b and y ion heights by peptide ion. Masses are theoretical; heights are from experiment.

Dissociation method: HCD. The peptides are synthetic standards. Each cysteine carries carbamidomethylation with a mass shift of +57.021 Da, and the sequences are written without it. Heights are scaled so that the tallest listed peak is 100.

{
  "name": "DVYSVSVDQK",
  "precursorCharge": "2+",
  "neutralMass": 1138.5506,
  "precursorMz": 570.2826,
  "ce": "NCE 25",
  "peakList": [[147.113, 3, "y1"], [215.103, 52, "b2"], [275.171, 14, "y2"], [338.187, 1, "y6(2+)"], [378.166, 16, "b3"], [390.198, 14, "y3"], [463.235, 41, "y8(2+)"], [465.198, 10, "b4"], [489.267, 10, "y4"], [564.266, 1, "b5"], [576.299, 63, "y5"], [651.298, 4, "b6"], [675.367, 38, "y6"], [762.399, 76, "y7"], [925.463, 100, "y8"]]
}

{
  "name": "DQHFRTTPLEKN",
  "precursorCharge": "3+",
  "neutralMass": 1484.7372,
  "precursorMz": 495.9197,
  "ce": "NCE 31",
  "peakList": [[133.061, 100, "y1"], [244.093, 16, "b2"], [261.156, 22, "y2"], [300.671, 13, "y5(2+)"], [342.664, 12, "b5(2+)"], [381.152, 20, "b3"], [390.198, 10, "y3"], [393.188, 10, "b6(2+)"], [443.712, 37, "b7(2+)"], [479.769, 6, "y8(2+)"], [492.238, 17, "b8(2+)"], [503.282, 3, "y4"], [548.780, 18, "b9(2+)"], [553.304, 20, "y9(2+)"], [600.335, 30, "y5"], [613.302, 43, "b10(2+)"], [621.833, 38, "y10(2+)"], [886.417, 14, "b7"], [1096.553, 11, "b9"], [1225.596, 12, "b10"]]
}

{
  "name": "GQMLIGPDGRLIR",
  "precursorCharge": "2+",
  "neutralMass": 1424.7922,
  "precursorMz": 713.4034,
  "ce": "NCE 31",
  "peakList": [[175.119, 73, "y1"], [186.087, 62, "b2"], [288.203, 4, "y2"], [317.128, 84, "b3"], [401.287, 5, "y3"], [430.212, 62, "b4"], [442.259, 24, "y8(2+)"], [498.801, 16, "y9(2+)"], [543.296, 19, "b5"], [555.343, 16, "y10(2+)"], [600.317, 13, "b6"], [614.410, 100, "y5"], [620.863, 23, "y11(2+)"], [684.893, 4, "y12(2+)"], [812.397, 13, "b8"], [826.489, 5, "y7"], [883.511, 31, "y8"], [996.595, 12, "y9"], [1025.520, 5, "b10"], [1138.604, 6, "b11"], [1251.688, 39, "b12"]]
}

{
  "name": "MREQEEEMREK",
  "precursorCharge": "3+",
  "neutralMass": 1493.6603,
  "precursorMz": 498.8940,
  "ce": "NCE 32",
  "peakList": [[147.113, 20, "y1"], [273.129, 11, "b4(2+)"], [276.155, 4, "y2"], [282.152, 30, "y4(2+)"], [288.149, 16, "b2"], [346.673, 19, "y5(2+)"], [411.195, 18, "y6(2+)"], [417.191, 24, "b3"], [432.257, 16, "y3"], [475.716, 5, "y7(2+)"], [545.250, 61, "b4"], [563.297, 64, "y4"], [610.263, 19, "b9(2+)"], [674.293, 88, "b5"], [674.785, 26, "b10(2+)"], [682.317, 17, "y10(2+)"], [692.340, 100, "y5"], [803.335, 42, "b6"], [821.382, 39, "y6"], [932.378, 21, "b7"], [950.425, 12, "y7"]]
}

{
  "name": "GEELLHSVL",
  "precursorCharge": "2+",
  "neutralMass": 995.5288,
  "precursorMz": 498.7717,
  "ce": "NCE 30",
  "peakList": [[132.102, 70, "y1"], [187.071, 100, "b2"], [231.170, 3, "y2"], [316.114, 31, "b3"], [340.174, 1, "b6(2+)"], [383.690, 3, "b7(2+)"], [405.740, 1, "y7(2+)"], [429.198, 8, "b4"], [433.224, 2, "b8(2+)"], [455.261, 37, "y4"], [542.282, 4, "b5"], [568.345, 27, "y5"], [681.429, 21, "y6"], [766.373, 24, "b7"], [810.472, 48, "y7"], [865.441, 22, "b8"]]
}

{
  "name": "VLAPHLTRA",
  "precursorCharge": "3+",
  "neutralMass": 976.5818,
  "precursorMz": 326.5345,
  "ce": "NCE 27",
  "peakList": [[213.160, 3, "b2"], [299.177, 71, "y5(2+)"], [347.204, 12, "y3"], [347.703, 100, "y6(2+)"], [383.222, 16, "y7(2+)"], [439.764, 7, "y8(2+)"], [460.288, 39, "y4"], [597.347, 26, "y5"], [694.399, 23, "y6"], [765.437, 1, "y7"]]
}

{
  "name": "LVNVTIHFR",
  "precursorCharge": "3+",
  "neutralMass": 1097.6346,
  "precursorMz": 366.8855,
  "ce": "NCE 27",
  "peakList": [[175.119, 10, "y1"], [213.160, 10, "b2"], [230.127, 9, "y3(2+)"], [286.669, 4, "y4(2+)"], [322.187, 14, "y2"], [327.203, 2, "b3"], [337.193, 13, "y5(2+)"], [386.727, 10, "y6(2+)"], [443.748, 9, "y7(2+)"], [459.246, 39, "y3"], [493.283, 3, "y8(2+)"], [572.330, 28, "y4"], [673.378, 100, "y5"], [772.446, 18, "y6"], [886.489, 7, "y7"]]
}

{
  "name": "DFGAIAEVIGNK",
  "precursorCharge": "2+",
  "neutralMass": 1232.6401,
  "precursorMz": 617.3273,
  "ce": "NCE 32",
  "peakList": [[147.113, 4, "y1"], [261.156, 8, "y2"], [263.103, 44, "b2"], [318.177, 37, "y3"], [320.124, 100, "b3"], [391.161, 48, "b4"], [431.261, 31, "y4"], [504.245, 6, "b5"], [530.330, 16, "y5"], [575.282, 2, "b6"], [659.372, 21, "y6"], [704.325, 2, "b7"], [730.409, 76, "y7"], [803.393, 1, "b8"], [843.493, 48, "y8"], [914.531, 11, "y9"], [971.552, 48, "y10"]]
}

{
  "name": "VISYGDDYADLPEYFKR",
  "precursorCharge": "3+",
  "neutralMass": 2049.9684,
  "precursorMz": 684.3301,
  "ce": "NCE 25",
  "peakList": [[175.119, 2, "y1"], [213.160, 37, "b2"], [300.192, 7, "b3"], [303.214, 1, "y2"], [420.224, 5, "y6(2+)"], [450.282, 2, "y3"], [476.766, 2, "y7(2+)"], [613.346, 2, "y4"], [651.330, 3, "y10(2+)"], [708.843, 4, "y11(2+)"], [766.357, 3, "y12(2+)"], [794.868, 20, "y13(2+)"], [839.441, 16, "y6"], [876.399, 14, "y14(2+)"], [919.915, 100, "y15(2+)"], [952.525, 5, "y7"], [976.457, 5, "y16(2+)"], [1067.552, 4, "y8"], [1138.589, 3, "y9"], [1301.652, 1, "y10"]]
}